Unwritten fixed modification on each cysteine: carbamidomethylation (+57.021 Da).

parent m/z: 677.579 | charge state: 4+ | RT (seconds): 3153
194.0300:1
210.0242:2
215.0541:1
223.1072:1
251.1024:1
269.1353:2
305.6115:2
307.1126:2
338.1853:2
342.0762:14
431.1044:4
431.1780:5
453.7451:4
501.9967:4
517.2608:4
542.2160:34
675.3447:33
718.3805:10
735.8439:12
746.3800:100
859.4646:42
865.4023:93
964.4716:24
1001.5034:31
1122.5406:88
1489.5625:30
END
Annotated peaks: 223.1072 -> internal-SY-CO; 251.1024 -> internal-SY; 675.3447 -> b5; 735.8439 -> y14++; 746.3800 -> b6; 859.4646 -> b7; 865.4023 -> y8; 964.4716 -> y9; 1122.5406 -> y11
Proposed sequence: ERFLEALQSYSNFGTVGSTDDSKR (prob. 0.90)
Mods: none
Calculated mass: 2706.2885 Da
Bonds covered: 7 of 23
Residues whose order the peaks leave open: E1-E5, Q8-Y10, S11-F13, G14-T15, G17-R24

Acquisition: Proteins were digested with trypsin. The spectra were recorded on Q Exactive.